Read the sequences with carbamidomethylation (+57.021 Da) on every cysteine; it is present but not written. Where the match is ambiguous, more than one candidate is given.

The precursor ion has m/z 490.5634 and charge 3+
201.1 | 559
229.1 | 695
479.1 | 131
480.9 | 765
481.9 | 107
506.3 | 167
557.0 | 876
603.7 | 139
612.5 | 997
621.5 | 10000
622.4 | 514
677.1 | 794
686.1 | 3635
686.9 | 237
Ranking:
- VEETTSEFDREK	very likely
Modified residues: none | Formula: C61H96N16O26 | Monoisotopic mass: 1468.6682 Da | Matched intensity: 85% | Backbone bonds with an ion: 3 of 11 | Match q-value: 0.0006 | From protein: Chaperonin GroEL (groEL, P28598) | Organism: Bacillus subtilis | Specificity: one end was not made by the enzyme | Order taken from the database: T4-K12
Explained peaks:
201.1 | 559 <a2>
229.1 | 695 <b2>
479.1 | 131 <?>
480.9 | 765 <?>
481.9 | 107 <?>
506.3 | 167 <?>
557.0 | 876 <y9^2+>
603.7 | 139 <?>
612.5 | 997 <y10-18^2+>
621.5 | 10000 <y10^2+>
622.4 | 514 <?>
677.1 | 794 <?>
686.1 | 3635 <y11^2+>
686.9 | 237 <?>

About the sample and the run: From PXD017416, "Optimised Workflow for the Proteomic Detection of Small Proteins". Biological source: Bacillus subtilis subsp. subtilis str. 168. Sample conditions: strain: 168 trp+; material: cells (intracellular proteins); extract: Lys-C digest; method: LTQ Orbitrap Elite, CID. Peptide fragmentation: CID. The fragment scans are low resolution (about ±0.5 m/z).